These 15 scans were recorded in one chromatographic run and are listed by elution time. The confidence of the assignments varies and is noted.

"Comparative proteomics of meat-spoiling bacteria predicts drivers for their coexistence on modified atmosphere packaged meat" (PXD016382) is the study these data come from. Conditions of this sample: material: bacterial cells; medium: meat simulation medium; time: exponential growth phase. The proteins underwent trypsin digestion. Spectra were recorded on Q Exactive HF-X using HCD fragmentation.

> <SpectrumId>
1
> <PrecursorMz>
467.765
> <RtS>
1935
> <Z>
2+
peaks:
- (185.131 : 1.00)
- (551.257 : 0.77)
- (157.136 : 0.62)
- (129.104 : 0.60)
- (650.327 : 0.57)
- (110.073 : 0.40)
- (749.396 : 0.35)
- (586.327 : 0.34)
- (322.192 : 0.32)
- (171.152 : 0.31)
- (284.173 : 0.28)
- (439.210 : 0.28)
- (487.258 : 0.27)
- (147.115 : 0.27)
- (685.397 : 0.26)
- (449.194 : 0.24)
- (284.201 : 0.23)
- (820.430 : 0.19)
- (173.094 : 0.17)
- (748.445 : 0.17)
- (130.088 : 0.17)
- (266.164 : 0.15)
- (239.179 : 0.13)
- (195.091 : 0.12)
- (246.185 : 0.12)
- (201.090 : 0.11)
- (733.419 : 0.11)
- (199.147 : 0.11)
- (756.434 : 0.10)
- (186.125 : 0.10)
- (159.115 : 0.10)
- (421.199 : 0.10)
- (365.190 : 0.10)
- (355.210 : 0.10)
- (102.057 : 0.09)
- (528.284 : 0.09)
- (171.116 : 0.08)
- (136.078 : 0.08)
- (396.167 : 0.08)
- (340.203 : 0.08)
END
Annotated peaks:
102.06  immonium E
129.10  y1-18
130.09  y1-17
147.12  y1
157.14  a2
171.12  internal AV
171.15  internal VV-28
185.13  b2
199.15  internal VV
284.20  b3
365.19  y3
487.26  y5-64
551.26  y5
586.33  y6-64
650.33  y6
685.40  y7-64
749.40  y7
756.43  y8-64
820.43  y8
Best match: LAVVGEM[Oxidation]AK isolated at M+1 (99%)

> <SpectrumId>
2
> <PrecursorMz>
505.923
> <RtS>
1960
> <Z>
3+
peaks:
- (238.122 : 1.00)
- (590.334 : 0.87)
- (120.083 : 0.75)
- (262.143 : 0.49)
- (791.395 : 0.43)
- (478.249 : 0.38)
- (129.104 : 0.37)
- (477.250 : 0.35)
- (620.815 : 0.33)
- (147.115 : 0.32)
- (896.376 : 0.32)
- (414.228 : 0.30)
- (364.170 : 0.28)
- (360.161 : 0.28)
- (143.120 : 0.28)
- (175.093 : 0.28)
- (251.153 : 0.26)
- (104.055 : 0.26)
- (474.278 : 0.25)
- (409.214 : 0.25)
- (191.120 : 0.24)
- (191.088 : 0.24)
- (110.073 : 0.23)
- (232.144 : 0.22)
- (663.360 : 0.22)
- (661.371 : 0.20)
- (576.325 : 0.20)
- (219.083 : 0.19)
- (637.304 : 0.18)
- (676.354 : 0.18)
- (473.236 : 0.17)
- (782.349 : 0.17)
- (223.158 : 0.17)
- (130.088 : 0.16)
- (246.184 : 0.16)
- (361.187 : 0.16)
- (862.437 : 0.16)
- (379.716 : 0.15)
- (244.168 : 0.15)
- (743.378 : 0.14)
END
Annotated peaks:
110.07  immonium H
129.10  y1-18
130.09  y1-17
147.12  y1
223.16  a2
251.15  b2
364.17  y3
576.33  y5
637.30  b6
663.36  y6
Best match: HLAEGENTSVLC[Carbamidomethyl]GK isolated at M+1 (99%)

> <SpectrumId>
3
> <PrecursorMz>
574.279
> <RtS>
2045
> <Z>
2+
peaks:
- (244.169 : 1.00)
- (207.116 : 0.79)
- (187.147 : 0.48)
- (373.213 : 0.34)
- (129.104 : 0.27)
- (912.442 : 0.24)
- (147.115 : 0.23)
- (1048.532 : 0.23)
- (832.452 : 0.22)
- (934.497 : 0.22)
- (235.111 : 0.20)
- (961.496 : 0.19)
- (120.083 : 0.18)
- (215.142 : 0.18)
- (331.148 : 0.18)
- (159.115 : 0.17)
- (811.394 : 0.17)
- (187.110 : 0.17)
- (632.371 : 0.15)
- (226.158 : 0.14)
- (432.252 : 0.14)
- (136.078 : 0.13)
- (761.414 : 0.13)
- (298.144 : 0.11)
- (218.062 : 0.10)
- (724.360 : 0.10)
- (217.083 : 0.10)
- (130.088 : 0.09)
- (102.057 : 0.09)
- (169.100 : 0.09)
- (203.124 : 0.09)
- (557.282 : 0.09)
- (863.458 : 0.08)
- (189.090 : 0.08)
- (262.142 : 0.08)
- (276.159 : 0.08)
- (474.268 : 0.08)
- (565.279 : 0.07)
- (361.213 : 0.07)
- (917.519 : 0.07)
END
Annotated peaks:
102.06  immonium E
120.08  immonium F
129.10  y1-18
130.09  y1-17
136.08  immonium Y
147.12  y1
207.12  a2
235.11  b2
276.16  y2
373.21  y3
724.36  y6
811.39  y7
912.44  y8
Best match: SFTSSYTPEK isolated at M+1 (99%)

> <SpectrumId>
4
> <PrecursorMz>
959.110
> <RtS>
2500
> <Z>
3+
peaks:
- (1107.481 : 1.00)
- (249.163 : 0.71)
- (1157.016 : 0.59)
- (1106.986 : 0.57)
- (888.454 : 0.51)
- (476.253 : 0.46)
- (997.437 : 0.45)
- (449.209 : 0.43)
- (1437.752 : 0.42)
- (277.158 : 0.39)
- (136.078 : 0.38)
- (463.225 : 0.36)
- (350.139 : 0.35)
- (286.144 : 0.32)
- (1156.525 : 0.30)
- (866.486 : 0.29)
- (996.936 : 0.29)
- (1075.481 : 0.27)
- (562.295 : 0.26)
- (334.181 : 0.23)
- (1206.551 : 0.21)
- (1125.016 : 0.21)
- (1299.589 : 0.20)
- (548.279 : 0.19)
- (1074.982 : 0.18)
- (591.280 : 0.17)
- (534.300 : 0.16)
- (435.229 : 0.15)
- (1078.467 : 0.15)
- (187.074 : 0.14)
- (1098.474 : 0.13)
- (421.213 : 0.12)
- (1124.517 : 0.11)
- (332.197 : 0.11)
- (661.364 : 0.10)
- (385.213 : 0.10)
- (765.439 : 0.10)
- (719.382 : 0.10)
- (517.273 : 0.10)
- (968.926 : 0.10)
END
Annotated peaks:
136.08  immonium Y
187.07  internal GE
249.16  a2
277.16  b2
286.14  internal GEV
332.20  y4
334.18  b3
350.14  internal YGE
385.21  internal GEVV
435.23  a4
449.21  internal YGEV
463.23  b4
476.25  y6
534.30  a5
562.30  b5
591.28  y7
661.36  b6
888.45  y10
996.94  y21(2+)
997.44  y21(2+)+i
1074.98  y23-64(2+)
1075.48  y23-64(2+)+i
1078.47  y22(2+)
1098.47  y23-17(2+)
1106.99  y23(2+)
1107.48  y23(2+)+i
1124.52  y24-64(2+)
1125.02  y24-64(2+)+i
1156.53  y24(2+)
Best match: IYGEVVGYGSTC[Carbamidomethyl]DAGHM[Oxidation]TAPSIDGSGAGK isolated at M+2 (90%)

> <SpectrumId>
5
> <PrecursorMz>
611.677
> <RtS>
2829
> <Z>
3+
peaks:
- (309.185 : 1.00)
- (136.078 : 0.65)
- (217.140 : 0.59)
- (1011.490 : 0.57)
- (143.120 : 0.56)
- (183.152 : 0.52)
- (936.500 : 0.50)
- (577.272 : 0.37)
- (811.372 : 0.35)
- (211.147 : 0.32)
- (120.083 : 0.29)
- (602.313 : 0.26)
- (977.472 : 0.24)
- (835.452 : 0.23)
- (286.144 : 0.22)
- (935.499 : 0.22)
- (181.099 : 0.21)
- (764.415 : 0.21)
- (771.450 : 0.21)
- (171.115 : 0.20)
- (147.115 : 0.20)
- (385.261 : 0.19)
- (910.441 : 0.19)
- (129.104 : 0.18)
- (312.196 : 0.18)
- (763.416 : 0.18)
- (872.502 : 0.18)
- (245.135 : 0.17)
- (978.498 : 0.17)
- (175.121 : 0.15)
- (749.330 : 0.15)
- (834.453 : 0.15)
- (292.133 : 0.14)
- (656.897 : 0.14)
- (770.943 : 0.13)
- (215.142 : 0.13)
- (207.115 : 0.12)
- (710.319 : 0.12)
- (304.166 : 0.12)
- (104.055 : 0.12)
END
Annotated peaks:
136.08  immonium Y
175.12  y1
292.13  b2
385.26  y3
656.90  y11(2+)
770.94  y13(2+)
771.45  y13(2+)+i
Best match: YQNNGPIQQYLKPLR isolated at M+1 (50%); anything else (50%)

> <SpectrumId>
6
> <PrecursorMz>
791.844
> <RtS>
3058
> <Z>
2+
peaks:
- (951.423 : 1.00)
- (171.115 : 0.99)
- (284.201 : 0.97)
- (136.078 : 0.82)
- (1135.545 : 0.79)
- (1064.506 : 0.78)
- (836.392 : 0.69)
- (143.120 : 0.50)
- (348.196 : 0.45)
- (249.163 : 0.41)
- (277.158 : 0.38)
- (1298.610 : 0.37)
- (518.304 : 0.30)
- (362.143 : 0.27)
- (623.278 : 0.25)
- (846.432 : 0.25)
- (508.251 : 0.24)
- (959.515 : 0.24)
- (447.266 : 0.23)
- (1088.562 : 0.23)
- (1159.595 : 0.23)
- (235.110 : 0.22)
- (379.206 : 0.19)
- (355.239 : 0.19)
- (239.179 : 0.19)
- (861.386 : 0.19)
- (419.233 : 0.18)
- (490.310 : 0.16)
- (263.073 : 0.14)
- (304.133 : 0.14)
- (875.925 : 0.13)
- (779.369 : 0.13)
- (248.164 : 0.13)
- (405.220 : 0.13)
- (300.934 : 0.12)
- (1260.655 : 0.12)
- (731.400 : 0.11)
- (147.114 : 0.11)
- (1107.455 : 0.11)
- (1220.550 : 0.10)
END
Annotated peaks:
263.07  b2
362.14  b3
861.39  y7
1107.46  y9
1220.55  y10
Best match: M[Oxidation]DVLDMPEEMAER isolated at M+1 (60%); anything else (40%)

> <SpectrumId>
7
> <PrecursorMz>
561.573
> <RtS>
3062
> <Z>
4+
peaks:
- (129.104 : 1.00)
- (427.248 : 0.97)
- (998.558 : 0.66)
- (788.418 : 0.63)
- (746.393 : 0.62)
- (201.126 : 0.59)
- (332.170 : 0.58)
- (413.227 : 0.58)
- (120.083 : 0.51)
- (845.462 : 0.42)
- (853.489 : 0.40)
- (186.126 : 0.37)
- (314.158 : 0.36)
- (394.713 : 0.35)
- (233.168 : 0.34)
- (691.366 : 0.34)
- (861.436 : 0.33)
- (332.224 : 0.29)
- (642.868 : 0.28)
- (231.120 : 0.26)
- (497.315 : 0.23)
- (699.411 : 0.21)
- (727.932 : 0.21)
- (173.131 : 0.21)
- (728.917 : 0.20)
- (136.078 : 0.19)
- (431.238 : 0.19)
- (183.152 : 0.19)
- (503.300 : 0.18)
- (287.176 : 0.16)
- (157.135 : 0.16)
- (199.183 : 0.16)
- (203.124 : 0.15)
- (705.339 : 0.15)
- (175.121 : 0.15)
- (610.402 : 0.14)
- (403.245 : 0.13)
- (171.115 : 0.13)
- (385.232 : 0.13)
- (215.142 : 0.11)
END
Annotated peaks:
120.08  immonium F
175.12  y1
287.18  internal TGK
394.71  y8(2+)
503.30  y5
642.87  y13(2+)
691.37  y7
699.41  y14(2+)
727.93  b15(2+)
746.39  b8
788.42  y8
845.46  b9
998.56  y10
Best match: KLN[Deamidated]GFGAGVLTGKPIPMGGSLAR isolated at M+1 (90%)

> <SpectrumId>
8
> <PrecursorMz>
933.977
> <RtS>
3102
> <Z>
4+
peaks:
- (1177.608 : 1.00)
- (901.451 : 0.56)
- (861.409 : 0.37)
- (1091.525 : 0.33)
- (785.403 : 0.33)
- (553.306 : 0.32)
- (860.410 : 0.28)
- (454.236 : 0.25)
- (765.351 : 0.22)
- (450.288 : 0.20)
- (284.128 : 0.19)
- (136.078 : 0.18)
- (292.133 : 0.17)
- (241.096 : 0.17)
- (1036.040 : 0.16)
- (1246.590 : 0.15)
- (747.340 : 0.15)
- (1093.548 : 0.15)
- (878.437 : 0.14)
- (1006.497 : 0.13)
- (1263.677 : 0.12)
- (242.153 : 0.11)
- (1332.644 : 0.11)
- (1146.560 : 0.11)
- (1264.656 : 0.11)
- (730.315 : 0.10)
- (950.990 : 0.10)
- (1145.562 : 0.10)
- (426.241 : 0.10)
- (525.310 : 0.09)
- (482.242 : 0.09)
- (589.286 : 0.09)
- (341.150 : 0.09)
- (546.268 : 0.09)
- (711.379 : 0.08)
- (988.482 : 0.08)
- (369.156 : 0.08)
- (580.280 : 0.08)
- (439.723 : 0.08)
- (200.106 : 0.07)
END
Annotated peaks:
136.08  immonium Y
200.11  b2
242.15  internal LQ
284.13  internal PAD
341.15  internal PEN
450.29  y3
454.24  internal PADGL
546.27  y9(2+)
553.31  internal PADGLV
747.34  b7-18
765.35  b7
785.40  y22(3+)
861.41  b8-17
878.44  b8
901.45  y16(2+)
950.99  y17(2+)
988.48  b9-18
1006.50  b9
1036.04  y19(2+)
1091.53  y9
1093.55  y20(2+)
1177.61  y22(2+)
1246.59  b12-18
Best match: QAYSDTVLQNGSIPADGLVPEGLAKDPENGEDFRK isolated at M+2 (90%)

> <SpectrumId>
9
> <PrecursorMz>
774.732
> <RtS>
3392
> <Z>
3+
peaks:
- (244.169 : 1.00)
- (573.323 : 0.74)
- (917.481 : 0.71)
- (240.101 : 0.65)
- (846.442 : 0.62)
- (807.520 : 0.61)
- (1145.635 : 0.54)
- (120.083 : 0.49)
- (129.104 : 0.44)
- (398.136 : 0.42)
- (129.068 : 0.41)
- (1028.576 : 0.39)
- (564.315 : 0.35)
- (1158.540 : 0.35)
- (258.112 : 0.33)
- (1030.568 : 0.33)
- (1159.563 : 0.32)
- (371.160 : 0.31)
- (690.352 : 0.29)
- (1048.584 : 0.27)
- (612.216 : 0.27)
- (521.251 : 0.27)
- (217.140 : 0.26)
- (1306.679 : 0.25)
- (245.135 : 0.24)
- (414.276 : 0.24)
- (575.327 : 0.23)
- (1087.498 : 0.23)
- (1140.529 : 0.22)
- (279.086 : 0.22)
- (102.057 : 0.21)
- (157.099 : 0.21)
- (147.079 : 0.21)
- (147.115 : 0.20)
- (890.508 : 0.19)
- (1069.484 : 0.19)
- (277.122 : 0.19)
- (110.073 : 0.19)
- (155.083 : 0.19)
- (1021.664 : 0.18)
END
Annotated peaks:
102.06  a1
110.07  immonium H
120.08  immonium F
129.10  y1-18
147.12  y1
155.08  internal PG
240.10  b2-18
244.17  y2
258.11  b2
371.16  internal PGTD
414.28  y4
564.32  y11-18(2+)
573.32  y11(2+)
890.51  y8
1030.57  y10-18
1048.58  y10
1087.50  b9-18
1145.64  y11
1158.54  b10-18
Best match: EQFDALHYTAPGTDFTIGLPK isolated at M+1 (90%)

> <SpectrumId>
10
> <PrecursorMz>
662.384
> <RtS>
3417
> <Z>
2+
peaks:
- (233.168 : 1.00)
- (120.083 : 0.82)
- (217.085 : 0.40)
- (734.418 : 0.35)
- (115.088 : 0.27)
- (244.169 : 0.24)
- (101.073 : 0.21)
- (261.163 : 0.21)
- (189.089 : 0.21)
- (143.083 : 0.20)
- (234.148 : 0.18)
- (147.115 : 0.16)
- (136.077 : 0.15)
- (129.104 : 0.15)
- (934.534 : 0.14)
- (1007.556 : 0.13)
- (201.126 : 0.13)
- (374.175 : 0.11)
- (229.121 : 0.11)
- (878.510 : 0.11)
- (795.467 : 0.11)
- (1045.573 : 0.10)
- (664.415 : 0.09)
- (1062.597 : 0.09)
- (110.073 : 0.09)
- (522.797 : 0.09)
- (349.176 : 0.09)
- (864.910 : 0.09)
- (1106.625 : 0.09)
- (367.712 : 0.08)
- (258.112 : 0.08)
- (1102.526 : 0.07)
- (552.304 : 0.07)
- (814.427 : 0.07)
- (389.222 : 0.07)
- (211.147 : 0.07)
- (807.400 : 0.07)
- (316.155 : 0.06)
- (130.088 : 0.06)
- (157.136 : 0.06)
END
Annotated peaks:
101.07  immonium Q
120.08  immonium F
129.10  y1-18
130.09  y1-17
147.12  y1
201.13  internal SL
211.15  internal LP
233.17  a2
261.16  b2
367.71  y6(2+)
374.18  internal PFE
389.22  b3
522.80  y9-18(2+)
734.42  y6
934.53  y8
1045.57  y9-17
1062.60  y9
Best match: FIQSLPFELTK isolated at M+1 (75%); anything else (25%)

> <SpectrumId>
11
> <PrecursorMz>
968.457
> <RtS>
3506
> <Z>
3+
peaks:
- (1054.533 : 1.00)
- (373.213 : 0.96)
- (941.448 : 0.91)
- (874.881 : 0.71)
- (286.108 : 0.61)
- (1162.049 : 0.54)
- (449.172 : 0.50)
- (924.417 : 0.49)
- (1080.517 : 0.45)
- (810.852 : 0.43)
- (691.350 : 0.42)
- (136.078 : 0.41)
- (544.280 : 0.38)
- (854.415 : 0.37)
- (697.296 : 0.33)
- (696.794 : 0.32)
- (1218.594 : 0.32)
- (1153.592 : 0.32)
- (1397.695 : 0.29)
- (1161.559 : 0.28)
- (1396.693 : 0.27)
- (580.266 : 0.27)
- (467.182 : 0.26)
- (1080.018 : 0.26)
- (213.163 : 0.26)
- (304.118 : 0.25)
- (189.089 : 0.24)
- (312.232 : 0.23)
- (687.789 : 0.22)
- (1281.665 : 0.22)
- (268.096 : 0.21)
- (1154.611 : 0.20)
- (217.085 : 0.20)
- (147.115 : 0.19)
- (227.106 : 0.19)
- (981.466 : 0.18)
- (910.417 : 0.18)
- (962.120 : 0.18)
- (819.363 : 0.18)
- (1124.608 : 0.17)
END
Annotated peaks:
136.08  immonium Y
147.12  y1
189.09  a2
213.16  internal VL
217.09  b2
227.11  internal PE
286.11  b3-18
304.12  b3
373.21  y3
449.17  b4-18
467.18  b4
544.28  y5
580.27  b5
687.79  b12-18(2+)
691.35  y6
696.79  b12(2+)
697.30  b12(2+)+i
810.85  b14(2+)
854.42  y7
874.88  b15(2+)
924.42  b16(2+)
941.45  y8
962.12  precursor-17(3+)
1054.53  y9
1080.02  y19(2+)
1080.52  y19(2+)+i
1161.56  y20(2+)
1281.67  y11
1396.69  y12
1397.70  y12+i
Best match: DTSYLYGHGC[Carbamidomethyl]HTIDQVLSYFGNPEK isolated at M+2 (99%)

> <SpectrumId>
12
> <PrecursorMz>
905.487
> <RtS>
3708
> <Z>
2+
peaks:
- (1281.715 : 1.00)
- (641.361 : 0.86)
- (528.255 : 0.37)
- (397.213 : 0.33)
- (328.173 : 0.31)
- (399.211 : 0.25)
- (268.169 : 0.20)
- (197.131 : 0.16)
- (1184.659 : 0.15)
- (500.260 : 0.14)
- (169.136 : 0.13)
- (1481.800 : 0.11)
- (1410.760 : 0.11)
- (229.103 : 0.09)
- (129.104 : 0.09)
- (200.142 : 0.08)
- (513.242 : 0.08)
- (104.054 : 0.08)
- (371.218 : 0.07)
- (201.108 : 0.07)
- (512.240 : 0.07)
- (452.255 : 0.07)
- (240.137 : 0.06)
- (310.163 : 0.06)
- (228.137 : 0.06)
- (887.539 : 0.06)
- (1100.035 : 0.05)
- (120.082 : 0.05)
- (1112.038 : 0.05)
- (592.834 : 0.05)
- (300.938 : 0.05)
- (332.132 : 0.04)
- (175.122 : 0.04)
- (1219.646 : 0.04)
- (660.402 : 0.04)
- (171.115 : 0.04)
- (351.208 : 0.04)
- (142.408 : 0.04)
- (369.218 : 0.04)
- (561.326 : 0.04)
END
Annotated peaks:
104.05  immonium M
169.14  internal PV-28
171.12  internal VA
175.12  y1
197.13  internal PV
200.14  internal NI-28
201.11  a2
228.14  internal NI
229.10  b2
268.17  internal PVA
310.16  b3-18
328.17  b3
371.22  a4
397.21  internal PVAE
399.21  b4
500.26  a5
528.26  b5
561.33  y5
592.83  y11(2+)
641.36  y12(2+)
1184.66  y11
1281.72  y12
1410.76  y13
1481.80  y14
Best match: MPVAEPPAENIVAMIAR isolated at M+1 (90%)

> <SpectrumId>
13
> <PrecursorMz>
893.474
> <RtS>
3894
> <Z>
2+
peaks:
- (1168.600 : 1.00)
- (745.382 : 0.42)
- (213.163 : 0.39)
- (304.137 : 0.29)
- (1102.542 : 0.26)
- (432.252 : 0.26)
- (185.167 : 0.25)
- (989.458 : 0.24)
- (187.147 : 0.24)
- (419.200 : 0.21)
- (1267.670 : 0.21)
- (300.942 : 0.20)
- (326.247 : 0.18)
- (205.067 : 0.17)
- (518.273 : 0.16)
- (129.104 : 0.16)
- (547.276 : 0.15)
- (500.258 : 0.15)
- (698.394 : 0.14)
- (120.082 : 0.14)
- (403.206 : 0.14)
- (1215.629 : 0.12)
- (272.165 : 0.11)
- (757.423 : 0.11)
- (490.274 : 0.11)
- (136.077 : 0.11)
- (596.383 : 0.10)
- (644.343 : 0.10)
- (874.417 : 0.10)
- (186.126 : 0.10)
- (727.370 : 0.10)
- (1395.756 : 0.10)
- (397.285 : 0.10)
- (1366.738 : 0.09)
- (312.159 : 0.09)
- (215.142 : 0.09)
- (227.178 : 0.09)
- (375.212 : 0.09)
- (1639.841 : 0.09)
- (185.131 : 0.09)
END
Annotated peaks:
120.08  immonium F
129.10  y1-18
187.15  a2
215.14  b2
272.17  b3
304.14  internal GM[Oxidation]V
312.16  internal VPD
403.21  internal GM[Oxidation]VV
419.20  b4
490.27  a5
500.26  b5-18
518.27  b5
1168.60  y10
1267.67  y11
1366.74  y12
Best match: TIGM[Oxidation]VVPDVTDLFFSK isolated at M+1 (90%)

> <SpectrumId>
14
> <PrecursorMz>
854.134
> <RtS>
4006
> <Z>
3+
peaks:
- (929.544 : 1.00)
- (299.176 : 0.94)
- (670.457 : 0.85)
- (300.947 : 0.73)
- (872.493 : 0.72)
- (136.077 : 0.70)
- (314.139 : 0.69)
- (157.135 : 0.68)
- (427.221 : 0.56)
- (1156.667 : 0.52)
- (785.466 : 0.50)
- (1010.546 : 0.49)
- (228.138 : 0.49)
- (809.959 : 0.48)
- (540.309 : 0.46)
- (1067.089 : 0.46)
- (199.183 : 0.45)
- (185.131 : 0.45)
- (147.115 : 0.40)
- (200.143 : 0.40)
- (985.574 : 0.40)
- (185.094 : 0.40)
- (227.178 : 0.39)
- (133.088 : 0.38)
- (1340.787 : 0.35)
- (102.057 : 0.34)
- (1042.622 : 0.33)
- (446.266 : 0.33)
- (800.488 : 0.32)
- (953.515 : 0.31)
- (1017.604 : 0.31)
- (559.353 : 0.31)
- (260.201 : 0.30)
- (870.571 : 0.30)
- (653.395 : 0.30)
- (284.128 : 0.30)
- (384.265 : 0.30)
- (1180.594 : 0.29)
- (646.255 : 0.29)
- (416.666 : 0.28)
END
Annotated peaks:
102.06  immonium E
136.08  immonium Y
147.12  y1
185.09  b2
299.18  internal LAN
314.14  b3
427.22  b4
540.31  b5
653.40  b6
785.47  y7
872.49  y8
953.52  y17(2+)
985.57  y9
Best match: SPELLILDALEESYISPDLANKK isolated at M+2 (90%)

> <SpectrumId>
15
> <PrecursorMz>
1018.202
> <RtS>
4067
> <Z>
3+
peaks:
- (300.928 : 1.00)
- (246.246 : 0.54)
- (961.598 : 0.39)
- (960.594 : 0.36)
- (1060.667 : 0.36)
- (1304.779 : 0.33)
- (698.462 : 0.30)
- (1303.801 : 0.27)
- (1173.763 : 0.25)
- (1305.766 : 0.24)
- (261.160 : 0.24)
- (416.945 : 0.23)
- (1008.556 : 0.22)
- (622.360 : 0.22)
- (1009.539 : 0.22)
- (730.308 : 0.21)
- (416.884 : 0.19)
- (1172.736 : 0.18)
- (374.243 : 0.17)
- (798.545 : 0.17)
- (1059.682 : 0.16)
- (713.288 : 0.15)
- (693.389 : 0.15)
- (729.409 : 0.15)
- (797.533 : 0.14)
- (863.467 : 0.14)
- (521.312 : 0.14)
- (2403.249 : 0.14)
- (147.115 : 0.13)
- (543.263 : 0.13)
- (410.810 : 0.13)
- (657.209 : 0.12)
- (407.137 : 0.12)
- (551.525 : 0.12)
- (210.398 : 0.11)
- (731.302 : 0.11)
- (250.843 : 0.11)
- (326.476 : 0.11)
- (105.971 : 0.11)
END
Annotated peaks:
147.12  y1
261.16  y2
374.24  y3
521.31  y4
622.36  y5
693.39  y6
1008.56  b10
1305.77  b13-18
Best match: LGEAKPAVELLTTFDEEEADSLATFINK isolated at M+1 (90%)